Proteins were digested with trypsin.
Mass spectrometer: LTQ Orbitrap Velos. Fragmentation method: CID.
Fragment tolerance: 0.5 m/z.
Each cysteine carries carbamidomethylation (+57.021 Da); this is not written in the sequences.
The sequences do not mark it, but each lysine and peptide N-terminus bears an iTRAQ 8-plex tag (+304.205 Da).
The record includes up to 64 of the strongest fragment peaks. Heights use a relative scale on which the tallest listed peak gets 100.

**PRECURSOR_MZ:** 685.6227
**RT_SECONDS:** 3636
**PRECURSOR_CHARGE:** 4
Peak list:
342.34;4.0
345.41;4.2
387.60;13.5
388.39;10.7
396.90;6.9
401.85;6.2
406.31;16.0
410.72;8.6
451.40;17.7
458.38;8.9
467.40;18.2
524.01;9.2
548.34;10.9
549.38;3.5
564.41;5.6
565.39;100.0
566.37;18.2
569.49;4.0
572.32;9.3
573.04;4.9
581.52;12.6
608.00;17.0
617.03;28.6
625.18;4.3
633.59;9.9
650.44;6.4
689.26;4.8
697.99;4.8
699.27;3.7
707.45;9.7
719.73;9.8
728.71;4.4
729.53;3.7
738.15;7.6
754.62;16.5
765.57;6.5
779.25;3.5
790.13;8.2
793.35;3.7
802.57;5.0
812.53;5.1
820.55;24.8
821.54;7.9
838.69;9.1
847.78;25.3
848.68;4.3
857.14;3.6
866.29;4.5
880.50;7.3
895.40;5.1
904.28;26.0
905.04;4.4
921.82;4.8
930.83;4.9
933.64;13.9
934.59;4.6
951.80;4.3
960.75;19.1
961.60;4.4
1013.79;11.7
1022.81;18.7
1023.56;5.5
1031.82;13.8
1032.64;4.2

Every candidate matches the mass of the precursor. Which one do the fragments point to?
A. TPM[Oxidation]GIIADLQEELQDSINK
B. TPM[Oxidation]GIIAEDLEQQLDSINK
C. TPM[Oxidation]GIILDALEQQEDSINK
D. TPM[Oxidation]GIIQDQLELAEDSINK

Answer: C

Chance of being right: 99%
Fragment ions: 565.39: y2, 617.03: b9²⁺, 904.28: y13²⁺, 847.78: y12²⁺, 820.55: b5, 960.75: y14²⁺, 1022.81: b16-H2O²⁺, 566.37: y2+i, 451.40: y1, 608.00: b9-H2O²⁺, 754.62: y10²⁺, 406.31: b1, 933.64: b6, 1031.82: b16²⁺, 581.52: b8²⁺, 633.59: y8²⁺, 707.45: b4, 524.01: b7²⁺, 838.69: y12-H2O²⁺, 790.13: y11²⁺, 821.54: b5+i, 738.15: b11²⁺, 880.50: y5, 765.57: y4, 650.44: b3, 697.99: y9²⁺, 934.59: b6+i